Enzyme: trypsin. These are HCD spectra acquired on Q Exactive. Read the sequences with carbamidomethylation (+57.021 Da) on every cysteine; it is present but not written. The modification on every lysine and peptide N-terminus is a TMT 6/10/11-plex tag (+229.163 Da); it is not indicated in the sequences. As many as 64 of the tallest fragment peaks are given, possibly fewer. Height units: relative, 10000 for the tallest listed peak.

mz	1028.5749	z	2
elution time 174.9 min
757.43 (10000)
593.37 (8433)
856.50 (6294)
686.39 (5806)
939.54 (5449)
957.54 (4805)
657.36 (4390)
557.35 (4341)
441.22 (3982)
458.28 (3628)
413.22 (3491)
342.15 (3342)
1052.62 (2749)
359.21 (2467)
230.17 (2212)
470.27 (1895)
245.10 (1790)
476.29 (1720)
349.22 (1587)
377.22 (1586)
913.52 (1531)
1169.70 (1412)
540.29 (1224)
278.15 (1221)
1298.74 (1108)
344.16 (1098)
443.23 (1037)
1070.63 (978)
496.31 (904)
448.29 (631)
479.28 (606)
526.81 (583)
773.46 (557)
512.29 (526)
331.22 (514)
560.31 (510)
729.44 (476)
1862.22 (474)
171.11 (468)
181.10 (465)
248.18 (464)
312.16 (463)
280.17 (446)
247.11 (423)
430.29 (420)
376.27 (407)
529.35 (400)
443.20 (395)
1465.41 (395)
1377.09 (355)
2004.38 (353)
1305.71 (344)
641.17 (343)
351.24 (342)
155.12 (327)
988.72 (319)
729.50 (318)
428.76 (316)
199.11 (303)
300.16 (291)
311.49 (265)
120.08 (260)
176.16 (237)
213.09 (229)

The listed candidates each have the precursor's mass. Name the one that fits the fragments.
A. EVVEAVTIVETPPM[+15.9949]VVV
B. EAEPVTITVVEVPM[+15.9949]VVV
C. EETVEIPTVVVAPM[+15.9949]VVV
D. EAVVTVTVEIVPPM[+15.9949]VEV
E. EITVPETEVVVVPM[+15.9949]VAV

Best fit: A
b and y ions matched to peaks: 12 for A, 2 for B, 2 for C, 2 for D and 1 for E.

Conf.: very likely, 90%
Other possibilities: EVVEAVTIVETPP[+15.9949]MVVV, long shot, 5%
Peak assignments (first sequence): 171.11 -> int(AV); 181.10 -> int(TP-H2O); 199.11 -> int(TP); 230.17 -> cleaved tag; 245.10 -> int(PM[+15.9949]); 247.11 -> int(M[+15.9949]V); 300.16 -> int(VEA); 331.22 -> a1; 342.15 -> int(PPM[+15.9949]); 344.16 -> int(PM[+15.9949]V); 359.21 -> b1; 430.29 -> a2; 441.22 -> int(PPM[+15.9949]V); 443.20 -> int(TPPM[+15.9949]); 443.23 -> int(PM[+15.9949]VV); 458.28 -> b2; 496.31 -> y5-CH4SO; 529.35 -> a3; 540.29 -> int(PPM[+15.9949]VV); 557.35 -> b3; 560.31 -> y5; 593.37 -> y6-CH4SO; 657.36 -> y6; 686.39 -> b4; 729.44 -> a5; 757.43 -> b5; 856.50 -> b6; 939.54 -> b7-H2O; 957.54 -> b7; 1052.62 -> b8-H2O; 1070.63 -> b8; 1169.70 -> b9; 1298.74 -> b10